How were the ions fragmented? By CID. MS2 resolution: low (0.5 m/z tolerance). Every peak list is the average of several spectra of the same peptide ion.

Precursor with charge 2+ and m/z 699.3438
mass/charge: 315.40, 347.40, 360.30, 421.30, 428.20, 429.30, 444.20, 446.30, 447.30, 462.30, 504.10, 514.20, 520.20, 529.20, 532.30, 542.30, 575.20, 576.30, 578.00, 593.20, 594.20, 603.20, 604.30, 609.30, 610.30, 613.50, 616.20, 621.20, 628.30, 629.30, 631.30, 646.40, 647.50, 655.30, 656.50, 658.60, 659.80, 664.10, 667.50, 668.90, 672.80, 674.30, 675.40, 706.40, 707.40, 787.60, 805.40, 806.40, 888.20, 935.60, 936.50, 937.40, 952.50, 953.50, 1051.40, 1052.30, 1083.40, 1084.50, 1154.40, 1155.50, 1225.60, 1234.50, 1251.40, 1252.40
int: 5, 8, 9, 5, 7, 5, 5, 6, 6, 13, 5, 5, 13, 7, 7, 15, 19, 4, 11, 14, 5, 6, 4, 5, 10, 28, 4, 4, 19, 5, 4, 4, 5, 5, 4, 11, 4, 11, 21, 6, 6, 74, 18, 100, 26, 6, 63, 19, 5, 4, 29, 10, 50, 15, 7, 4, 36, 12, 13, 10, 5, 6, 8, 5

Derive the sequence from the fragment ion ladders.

The precursor at m/z 699.3438, charge 2+, has a neutral mass of 1396.673 Da.

y-ion series, C-terminus onward, starting at 19.018 (water plus a proton):
y 347.40: +328.38 = an unread stretch
y 462.30: +114.90 = D
y 609.30: +147.00 = F
y 706.40: +97.10 = P
y 805.40: +99.00 = V
y 952.50: +147.10 = tentatively F, or M(+15.99)
y 1083.40: +130.90 = M
y 1154.40: +71.00 = A
y 1225.60: +71.20 = A
Subtract the last y ion from the whole peptide (MH+): 172.08 = possibly A + T, or D + G

Beginning at a proton (1.007), read the b ions from the N-terminus:
b 446.30: +445.29 = an unread stretch
b 593.20: +146.90 = tentatively F, or M(+15.99)
b 936.50: +343.30 = an unread stretch
b 1051.40: +114.90 = D
Final b -> MH+ less water: 328.27 = an unread stretch

From these steps alone: (172.08 Da)AAM(146.90 Da)VPFD(328.38 Da).

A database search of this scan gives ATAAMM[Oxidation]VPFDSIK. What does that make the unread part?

AT weighs 172.085, for the gap of 172.08.
M[Oxidation] weighs 147.035, for the gap of 146.90.
SIK weighs 328.211, for the gap of 328.38.
Peptide mass: 1396.673 Da (calculated).

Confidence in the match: 0.99
Peak assignments:
y3+ +SIK	347.40
y4+ +D	462.30
y5+ +F	609.30
y6+ +P	706.40
y7+ +V	805.40
y8+ +M[Oxidation]	952.50
y9+ +M	1083.40
y9++	542.30
y10+ +A	1154.40
y10++	578.00
y11+ +A	1225.60
y11++	613.50
y12++ +T	664.10
b5+	446.30
b6+ +M[Oxidation]	593.20
b9+ +VPF	936.50
b10+ +D	1051.40
y4-H2O+	444.20
b5-H2O+	428.20
b6-H2O+	575.20
b7-H2O+	674.30
b6-H2O+ isotope	576.30
b6+ isotope	594.20
b7-H2O+ isotope	675.40
y6+ isotope	707.40
y7+ isotope	806.40
b9+ isotope	937.40
y8+ isotope	953.50
b10+ isotope	1052.30
y9+ isotope	1084.50
y10+ isotope	1155.50